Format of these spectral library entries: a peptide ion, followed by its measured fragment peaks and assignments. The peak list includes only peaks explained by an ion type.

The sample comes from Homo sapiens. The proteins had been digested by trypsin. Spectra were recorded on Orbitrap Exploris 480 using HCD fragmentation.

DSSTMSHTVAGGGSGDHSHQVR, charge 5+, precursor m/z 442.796
175.070/100.0% a2
597.271/79.1% y12++
110.071/68.9% imm(H)
175.118/50.7% y1
632.789/50.6% y13++
626.335/43.9% y5
468.222/32.3% y8++
539.305/28.8% y4
203.066/28.1% b2
588.263/26.5% y12-H2O++
382.200/25.8% y6++
511.738/24.2% y9++
568.761/24.0% y11++
402.245/22.2% y3
540.245/20.0% y10++
623.786/19.5% y13-H2O++
185.054/16.9% b2-H2O
763.396/16.2% y6
624.277/14.3% y13-NH3++
682.327/13.1% y14++
Probability correct: 99%

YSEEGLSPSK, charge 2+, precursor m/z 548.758
136.075/100.0% imm(Y)
331.195/40.6% y3
933.448/22.3% y9
223.107/22.1% a2
418.228/20.9% y4
846.415/17.9% y8
129.102/16.9% y1-H2O
588.330/16.4% y6
147.112/15.2% y1
717.371/14.2% y7
251.101/10.7% b2
233.091/8.5% b2-H2O
234.143/7.0% y2
130.085/6.6% y1-NH3
828.407/5.0% y8-H2O
313.186/4.8% y3-H2O
362.133/4.7% b3-H2O
217.081/4.4% int SE
915.433/4.4% y9-H2O
185.091/4.2% int SP
699.358/3.9% y7-H2O
189.085/3.0% int SE-CO
199.070/2.7% int SE-H2O
Probability correct: 99%

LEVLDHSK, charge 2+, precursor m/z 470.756
215.138/100.0% a2
698.380/77.6% y6
110.071/67.8% imm(H)
243.133/66.3% b2
129.102/51.7% y1-H2O
599.312/38.9% y5
827.422/36.9% y7
371.202/34.8% y3
486.227/29.4% y4
809.411/16.2% y7-H2O
353.188/15.1% y3-H2O
680.371/15.0% y6-H2O
234.144/14.4% y2
147.112/13.7% y1
Probability correct: 99%